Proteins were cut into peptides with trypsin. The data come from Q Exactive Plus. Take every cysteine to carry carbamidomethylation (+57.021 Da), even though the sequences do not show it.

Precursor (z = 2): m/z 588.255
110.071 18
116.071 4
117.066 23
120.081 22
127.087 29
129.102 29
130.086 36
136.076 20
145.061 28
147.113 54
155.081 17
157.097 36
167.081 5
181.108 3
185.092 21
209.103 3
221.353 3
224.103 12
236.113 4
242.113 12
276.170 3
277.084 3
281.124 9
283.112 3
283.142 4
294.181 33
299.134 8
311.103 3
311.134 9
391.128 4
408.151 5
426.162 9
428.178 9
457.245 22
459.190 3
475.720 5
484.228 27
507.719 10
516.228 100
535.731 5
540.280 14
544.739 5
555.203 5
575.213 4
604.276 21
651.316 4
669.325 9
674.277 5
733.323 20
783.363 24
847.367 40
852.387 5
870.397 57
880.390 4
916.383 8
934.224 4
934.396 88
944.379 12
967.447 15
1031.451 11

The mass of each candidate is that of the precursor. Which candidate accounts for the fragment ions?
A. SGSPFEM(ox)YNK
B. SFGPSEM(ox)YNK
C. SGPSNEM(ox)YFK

Final answer: C, SGPSNEM(ox)YFK. b and y ions matched in the spectrum: 6 for A, 2 for B and 12 for C.

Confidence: 99%
Identified fragments: 117.066 [a2], 120.081 [immonium F], 127.087 [int GP-28], 129.102 [y1-18], 130.086 [y1-17], 136.076 [immonium Y], 145.061 [b2], 147.113 [y1], 155.081 [int GP], 157.097 [int PS-28], 167.081 [int PS-18], 185.092 [int PS], 224.103 [b3-18], 242.113 [b3], 276.170 [y2-18], 277.084 [int EM(ox)], 281.124 [int PSN-18], 294.181 [y2], 299.134 [int PSN], 311.134 [b4-18], 391.128 [int NEM(ox)], 426.162 [b5-17], 428.178 [int PSNE], 457.245 [y3], 459.190 [y7-17^2+], 484.228 [y8-64^2+], 507.719 [y8-17^2+], 516.228 [y8^2+], 535.731 [y9-18^2+], 540.280 [y4-64], 544.739 [y9^2+], 555.203 [b6-17], 575.213 [int PSNEM(ox)], 604.276 [y4], 669.325 [y5-64], 733.323 [y5], 783.363 [y6-64], 847.367 [y6], 870.397 [y7-64], 916.383 [y7-18], 934.396 [y7], 967.447 [y8-64], 1031.451 [y8]